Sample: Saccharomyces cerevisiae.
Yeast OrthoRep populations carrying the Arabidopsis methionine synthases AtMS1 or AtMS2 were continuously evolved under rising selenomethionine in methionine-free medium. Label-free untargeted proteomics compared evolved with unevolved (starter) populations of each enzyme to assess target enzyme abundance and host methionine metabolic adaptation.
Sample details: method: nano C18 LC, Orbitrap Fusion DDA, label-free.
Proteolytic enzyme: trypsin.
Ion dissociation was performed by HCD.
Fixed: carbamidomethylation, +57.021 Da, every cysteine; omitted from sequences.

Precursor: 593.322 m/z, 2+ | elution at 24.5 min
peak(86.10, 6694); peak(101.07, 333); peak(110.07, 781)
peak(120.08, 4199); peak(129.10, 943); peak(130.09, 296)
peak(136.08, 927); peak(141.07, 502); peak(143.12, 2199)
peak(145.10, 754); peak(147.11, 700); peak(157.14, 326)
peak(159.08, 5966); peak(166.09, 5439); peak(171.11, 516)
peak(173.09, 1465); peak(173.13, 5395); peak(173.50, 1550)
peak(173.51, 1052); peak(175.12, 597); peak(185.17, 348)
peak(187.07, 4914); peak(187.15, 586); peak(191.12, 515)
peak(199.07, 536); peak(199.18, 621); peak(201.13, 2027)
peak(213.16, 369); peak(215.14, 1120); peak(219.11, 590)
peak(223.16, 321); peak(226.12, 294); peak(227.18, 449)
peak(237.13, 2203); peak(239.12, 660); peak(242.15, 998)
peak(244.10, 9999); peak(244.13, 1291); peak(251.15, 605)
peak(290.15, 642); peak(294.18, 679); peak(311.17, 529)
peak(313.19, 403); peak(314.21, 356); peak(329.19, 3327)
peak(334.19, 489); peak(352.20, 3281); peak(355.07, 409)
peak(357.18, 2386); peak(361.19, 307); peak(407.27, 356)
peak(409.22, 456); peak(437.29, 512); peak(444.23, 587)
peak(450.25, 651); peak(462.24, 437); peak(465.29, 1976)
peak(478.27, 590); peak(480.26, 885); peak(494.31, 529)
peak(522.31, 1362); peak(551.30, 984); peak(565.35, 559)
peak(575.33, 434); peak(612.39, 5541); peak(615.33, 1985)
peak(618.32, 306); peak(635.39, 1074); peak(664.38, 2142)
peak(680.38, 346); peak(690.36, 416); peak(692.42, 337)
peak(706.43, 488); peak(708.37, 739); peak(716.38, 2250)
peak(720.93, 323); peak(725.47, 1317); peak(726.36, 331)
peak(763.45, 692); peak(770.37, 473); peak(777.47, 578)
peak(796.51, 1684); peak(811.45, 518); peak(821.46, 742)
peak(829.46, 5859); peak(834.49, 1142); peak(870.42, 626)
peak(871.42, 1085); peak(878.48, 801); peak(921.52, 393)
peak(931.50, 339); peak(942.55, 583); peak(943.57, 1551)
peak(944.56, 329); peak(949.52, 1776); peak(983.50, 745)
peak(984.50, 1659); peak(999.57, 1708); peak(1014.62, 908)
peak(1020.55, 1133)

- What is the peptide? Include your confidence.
  DAGIITHIGAAF - high

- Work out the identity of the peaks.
  y1 = 166.09 | y2 = 237.13 | y5 = 478.27 | y6 = 615.33 | y7 = 716.38 | y8 = 829.46 | y9 = 942.55 | y10 = 999.57 | b2 = 187.07 | b3 = 244.10 | b4 = 357.18 | b7 = 708.37 | b8 = 821.46 | b9 = 878.48 | b10 = 949.52 | b11 = 1020.55 | y2-H2O = 219.11 | y3-H2O = 290.15 | y8-H2O = 811.45 | b7-H2O = 690.36 | b10-H2O = 931.50 | a2 = 159.08 | a4 = 329.19 | a7 = 680.38 | a10 = 921.52 | int GI-CO = 143.12 | int GI = 171.11 | int IT-CO = 187.15 | int II-CO = 199.18 | int IT = 215.14 | int HI-CO = 223.16 | int II = 227.18 | int TH = 239.12 | int AGI = 242.15 | int HI = 251.15 | int IGAA = 313.19 | int ITH-H2O = 334.19 | int ITH = 352.20 | int THIG = 409.22 | int IITH = 465.29 | Imm-L/I = 86.10 | Imm-H = 110.07 | Imm-F = 120.08